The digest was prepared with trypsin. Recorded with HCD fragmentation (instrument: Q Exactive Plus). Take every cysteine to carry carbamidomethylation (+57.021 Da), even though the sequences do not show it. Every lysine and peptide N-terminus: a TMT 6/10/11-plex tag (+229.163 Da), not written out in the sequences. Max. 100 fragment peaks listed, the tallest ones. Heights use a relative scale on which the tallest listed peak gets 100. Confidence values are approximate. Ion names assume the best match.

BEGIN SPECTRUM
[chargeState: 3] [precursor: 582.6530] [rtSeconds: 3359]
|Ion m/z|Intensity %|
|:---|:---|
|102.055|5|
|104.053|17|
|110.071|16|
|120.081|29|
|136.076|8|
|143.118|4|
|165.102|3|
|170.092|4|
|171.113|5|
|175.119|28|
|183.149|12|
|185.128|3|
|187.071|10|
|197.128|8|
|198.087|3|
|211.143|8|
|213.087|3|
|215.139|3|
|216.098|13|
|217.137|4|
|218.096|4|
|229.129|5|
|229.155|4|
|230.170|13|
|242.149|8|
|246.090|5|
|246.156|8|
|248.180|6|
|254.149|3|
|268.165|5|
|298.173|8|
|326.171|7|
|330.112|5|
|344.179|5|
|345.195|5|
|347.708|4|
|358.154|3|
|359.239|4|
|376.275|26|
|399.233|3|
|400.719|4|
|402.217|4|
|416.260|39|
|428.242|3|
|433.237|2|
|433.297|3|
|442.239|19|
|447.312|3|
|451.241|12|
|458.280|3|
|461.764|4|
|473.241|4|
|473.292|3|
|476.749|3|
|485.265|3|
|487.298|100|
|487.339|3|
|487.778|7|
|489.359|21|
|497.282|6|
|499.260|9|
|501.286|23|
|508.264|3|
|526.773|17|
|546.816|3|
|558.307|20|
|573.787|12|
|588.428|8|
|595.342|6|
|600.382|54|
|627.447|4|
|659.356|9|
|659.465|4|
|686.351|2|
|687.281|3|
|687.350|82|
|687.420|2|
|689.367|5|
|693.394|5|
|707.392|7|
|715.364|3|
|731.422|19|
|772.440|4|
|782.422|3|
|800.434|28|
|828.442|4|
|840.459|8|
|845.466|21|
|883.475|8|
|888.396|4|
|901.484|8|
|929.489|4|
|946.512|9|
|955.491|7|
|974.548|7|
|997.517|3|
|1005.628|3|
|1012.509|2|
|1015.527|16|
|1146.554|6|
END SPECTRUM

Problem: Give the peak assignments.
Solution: y1 (175.119), y2 (246.156), y3 (359.239), y4 (416.260), y5 (487.298), y6 (600.382), y7 (731.422), y8 (845.466), y9 (946.512), b1 (345.195), b2 (402.217), b3 (501.286), b4 (558.307), b5 (687.350), b6 (800.434), b7 (901.484), b8 (1015.527), b9 (1146.554), y2-NH3 (229.129), y4-NH3 (399.233), y8-NH3 (828.442), y9-NH3 (929.489), b6-H2O (782.422), b7-H2O (883.475), b8-H2O (997.517), a3 (473.292), a5 (659.356), a6 (772.440), internal GL-CO (143.118), internal GL (171.113), internal IA (185.128), internal GE (187.071), internal LT-H2O (197.128), internal TN-H2O (198.087), internal LT (215.139), internal TN (216.098), internal NM-CO (218.096), internal IAG (242.149), internal NM (246.090), internal ELT-H2O (326.171), internal ELT (344.179), immonium E (102.055), immonium M (104.053), intact tag (230.170)

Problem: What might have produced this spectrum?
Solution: DGVGELTNMIAGLAR [0.99]

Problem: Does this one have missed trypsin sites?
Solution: None.

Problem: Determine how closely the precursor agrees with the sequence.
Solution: We calculate m/z 582.6521, so the error is +1.6 ppm.

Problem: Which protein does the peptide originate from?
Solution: Chemotaxis protein CheX (DQK91_02295, A0A6P1ZLX0), residues 101 to 115.